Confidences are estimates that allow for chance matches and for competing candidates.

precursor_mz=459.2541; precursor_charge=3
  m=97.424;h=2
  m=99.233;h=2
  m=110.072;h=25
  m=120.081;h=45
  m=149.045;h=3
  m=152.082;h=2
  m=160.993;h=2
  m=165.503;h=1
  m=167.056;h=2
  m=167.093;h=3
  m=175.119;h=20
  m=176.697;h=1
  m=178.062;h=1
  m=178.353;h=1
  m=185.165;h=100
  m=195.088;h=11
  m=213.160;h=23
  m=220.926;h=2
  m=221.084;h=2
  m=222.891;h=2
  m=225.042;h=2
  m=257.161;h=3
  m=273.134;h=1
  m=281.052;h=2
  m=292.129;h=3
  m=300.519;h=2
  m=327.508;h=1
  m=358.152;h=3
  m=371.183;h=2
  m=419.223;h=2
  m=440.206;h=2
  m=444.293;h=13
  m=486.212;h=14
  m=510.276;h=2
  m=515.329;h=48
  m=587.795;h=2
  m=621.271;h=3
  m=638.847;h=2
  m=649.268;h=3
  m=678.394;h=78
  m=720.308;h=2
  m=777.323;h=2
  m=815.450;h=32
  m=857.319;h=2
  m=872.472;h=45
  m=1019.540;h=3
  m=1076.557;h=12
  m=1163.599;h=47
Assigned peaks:
110.072,immonium H
120.081,immonium F
167.093,int(GH-CO)
175.119,y1
185.165,a2
195.088,int(GH)
213.160,b2
257.161,y2-NH3
292.129,int(SGF)
358.152,int(GHY)
444.293,y4
510.276,y9(2+)
515.329,y5
638.847,y12(2+)
678.394,y6
815.450,y7
872.472,y8
1019.540,y9
1076.557,y10
1163.599,y11
ID: VLSGFGHYAGLVR, probability 99%
Modified residues: none | Elemental formula: C64H98N18O16 | Monoisotopic mass: 1374.7408 Da | Error: -0.3 ppm | Matched intensity: 89% | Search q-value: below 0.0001 | Source protein: Phosphoribosylformylglycinamidine cyclo-ligase (purM, A0A060HQ82) | Species: Nitrososphaera viennensis

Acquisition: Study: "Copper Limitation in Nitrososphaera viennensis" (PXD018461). Source organism: Nitrososphaera viennensis EN76. Enzymatic digestion was performed using trypsin. Note that the instrument was Q Exactive Plus. The software merged each recognised isotope cluster into one peak at charge 1.